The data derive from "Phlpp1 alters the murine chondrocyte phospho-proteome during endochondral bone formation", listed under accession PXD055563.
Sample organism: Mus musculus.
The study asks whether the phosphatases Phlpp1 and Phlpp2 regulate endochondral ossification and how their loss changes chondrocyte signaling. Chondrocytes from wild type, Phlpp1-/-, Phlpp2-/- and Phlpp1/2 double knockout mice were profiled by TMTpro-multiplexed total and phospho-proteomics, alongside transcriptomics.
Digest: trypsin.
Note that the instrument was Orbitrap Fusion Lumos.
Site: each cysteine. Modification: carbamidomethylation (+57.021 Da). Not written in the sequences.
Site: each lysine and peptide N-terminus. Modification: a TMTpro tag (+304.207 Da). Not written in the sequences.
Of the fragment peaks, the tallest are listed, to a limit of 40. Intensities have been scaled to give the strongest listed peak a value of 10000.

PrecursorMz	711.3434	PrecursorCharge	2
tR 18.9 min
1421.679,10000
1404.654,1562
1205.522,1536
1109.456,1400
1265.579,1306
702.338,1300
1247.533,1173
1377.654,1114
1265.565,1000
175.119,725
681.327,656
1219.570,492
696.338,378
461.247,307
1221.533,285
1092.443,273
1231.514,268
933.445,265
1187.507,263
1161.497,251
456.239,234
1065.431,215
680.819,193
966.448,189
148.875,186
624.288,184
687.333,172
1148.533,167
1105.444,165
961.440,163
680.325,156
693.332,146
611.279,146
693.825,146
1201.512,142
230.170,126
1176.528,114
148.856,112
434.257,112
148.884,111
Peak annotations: 175.119 y1 +R, 461.247 y4 +QSA, 966.448 y9, 456.239 b1 +E(na), 961.440 b6, 1176.528 b8 +QS, 933.445 a6, 1148.533 a8, 702.338 p-H2O(2+), 1421.679 p
Proposed sequence: ESTTSEQSAR with a sodium ion in place of a proton (+21.982 Da) (unlocalised)
Estimated probability: 40%
Observed mass: 1420.672 Da